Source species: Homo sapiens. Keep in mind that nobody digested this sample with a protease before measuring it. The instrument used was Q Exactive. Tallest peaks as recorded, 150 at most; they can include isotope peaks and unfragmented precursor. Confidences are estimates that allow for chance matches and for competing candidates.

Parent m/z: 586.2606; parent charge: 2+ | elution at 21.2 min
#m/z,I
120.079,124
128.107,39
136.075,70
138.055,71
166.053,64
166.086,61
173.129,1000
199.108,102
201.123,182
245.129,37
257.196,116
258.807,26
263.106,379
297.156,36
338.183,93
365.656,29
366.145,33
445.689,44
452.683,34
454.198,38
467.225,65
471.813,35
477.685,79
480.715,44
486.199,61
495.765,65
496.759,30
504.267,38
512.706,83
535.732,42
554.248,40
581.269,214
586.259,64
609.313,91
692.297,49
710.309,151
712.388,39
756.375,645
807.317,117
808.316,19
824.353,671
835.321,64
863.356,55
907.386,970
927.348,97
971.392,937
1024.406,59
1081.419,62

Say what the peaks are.
173.13,a2
907.39,y7-CH4SO
971.39,y7
824.35,y6
581.27,y4
201.12,b2
710.31,y5
338.18,y2
477.69,y7-NH3²⁺
136.08,immonium Y
467.23,y3
586.26,precursor²⁺
486.20,y7²⁺
692.30,y5-H2O
535.73,y8²⁺
454.20,y7-CH4SO²⁺

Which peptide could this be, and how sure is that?
TVM(+15.99)NENERY
Certainty: 99%

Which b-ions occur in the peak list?
b2.